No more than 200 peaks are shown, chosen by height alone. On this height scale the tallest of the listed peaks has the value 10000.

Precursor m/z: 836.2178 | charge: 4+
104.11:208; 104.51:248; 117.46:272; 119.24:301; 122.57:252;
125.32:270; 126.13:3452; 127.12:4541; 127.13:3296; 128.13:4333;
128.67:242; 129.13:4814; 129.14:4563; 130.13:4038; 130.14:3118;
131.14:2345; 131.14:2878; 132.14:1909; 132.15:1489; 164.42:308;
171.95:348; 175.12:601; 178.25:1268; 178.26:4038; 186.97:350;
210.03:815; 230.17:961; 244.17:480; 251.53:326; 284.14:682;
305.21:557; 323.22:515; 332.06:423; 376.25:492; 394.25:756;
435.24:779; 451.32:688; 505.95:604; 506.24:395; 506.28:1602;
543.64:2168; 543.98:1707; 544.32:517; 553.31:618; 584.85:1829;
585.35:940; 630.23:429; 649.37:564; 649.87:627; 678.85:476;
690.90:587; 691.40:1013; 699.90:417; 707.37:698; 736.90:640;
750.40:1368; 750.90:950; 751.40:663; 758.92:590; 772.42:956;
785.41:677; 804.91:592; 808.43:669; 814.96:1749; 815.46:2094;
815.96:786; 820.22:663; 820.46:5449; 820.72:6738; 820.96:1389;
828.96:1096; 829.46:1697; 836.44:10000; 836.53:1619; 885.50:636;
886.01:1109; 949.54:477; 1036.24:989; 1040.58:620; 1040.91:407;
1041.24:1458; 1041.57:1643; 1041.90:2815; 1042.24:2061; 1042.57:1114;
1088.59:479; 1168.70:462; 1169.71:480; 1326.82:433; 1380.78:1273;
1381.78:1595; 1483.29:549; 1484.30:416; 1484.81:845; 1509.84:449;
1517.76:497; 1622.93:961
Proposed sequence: [TMTpro]-K[TMTpro]GGETSEM[Oxidation]YLIQPDTSIK[TMTpro]PYR
Reliability: 90%
Mods: a TMTpro tag on the N-terminus, a TMTpro tag on K1, oxidation on M8 and a TMTpro tag on K18; Elemental formula: C130[13C]21H244N30[15N]6O45S; Monoisotopic mass: 3340.8159 Da; Precursor error: +7.8 ppm; Share of listed intensity explained: 39%; Cleavages seen: 6 of 20; Protein's organism: Mus musculus; Measured neutral mass: 3340.842 Da; Order not shown by the fragments: K1-S6, Y9-Q12, P13-K18, P19-Y20
Explained peaks: 175.12 is y1; 435.24 is y3; 1380.78 is y9; 690.90 is y9²⁺; 949.54 is y13²⁺; 1168.70 is b6; 584.85 is b6²⁺; 649.37 is b7²⁺; 820.22 is precursor-CH4SO⁴⁺; 305.21 is cleaved tag; 126.13 is tag reporter; 127.12 is tag reporter; 127.13 is tag reporter; 128.13 is tag reporter; 129.13 is tag reporter; 129.14 is tag reporter; 130.13 is tag reporter; 130.14 is tag reporter; 131.14 is tag reporter; 131.14 is tag reporter; 132.14 is tag reporter; 132.15 is tag reporter; 585.35 is b6²⁺ 13C; 649.87 is b7²⁺ 13C; 1169.71 is b6 13C; 1381.78 is y9 13C

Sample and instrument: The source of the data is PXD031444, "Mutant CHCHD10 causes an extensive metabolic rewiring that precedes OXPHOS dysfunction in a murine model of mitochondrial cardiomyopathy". Taxonomy: Mus musculus. Sample details: material: heart. Proteolysis was carried out with trypsin. Instrument used: Orbitrap Fusion Lumos. Fragmentation used: HCD.